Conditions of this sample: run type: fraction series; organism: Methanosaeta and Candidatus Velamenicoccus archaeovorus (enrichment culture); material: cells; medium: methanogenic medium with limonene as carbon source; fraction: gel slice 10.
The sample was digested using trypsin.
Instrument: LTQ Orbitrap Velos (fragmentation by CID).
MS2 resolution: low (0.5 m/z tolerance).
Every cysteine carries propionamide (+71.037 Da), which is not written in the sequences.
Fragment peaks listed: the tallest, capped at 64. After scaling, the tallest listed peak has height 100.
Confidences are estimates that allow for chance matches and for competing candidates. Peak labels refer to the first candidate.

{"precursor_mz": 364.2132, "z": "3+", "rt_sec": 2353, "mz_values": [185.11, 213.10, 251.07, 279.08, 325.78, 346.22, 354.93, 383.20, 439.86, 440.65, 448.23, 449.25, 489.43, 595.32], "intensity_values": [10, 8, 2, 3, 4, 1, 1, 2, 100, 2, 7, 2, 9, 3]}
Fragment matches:
185.11	a2
213.10	b2
325.78	y5(2+)
439.86	y7(2+)
489.43	y8(2+)
Peptide call: LVIDFEAKR (prob. 0.90)
Mods: none; Elemental formula: C50H83N13O14; Monoisotopic mass: 1089.6182 Da; Error: -0.4 ppm; Matched intensity: 85%; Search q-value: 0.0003; Neutral mass: 1089.618 Da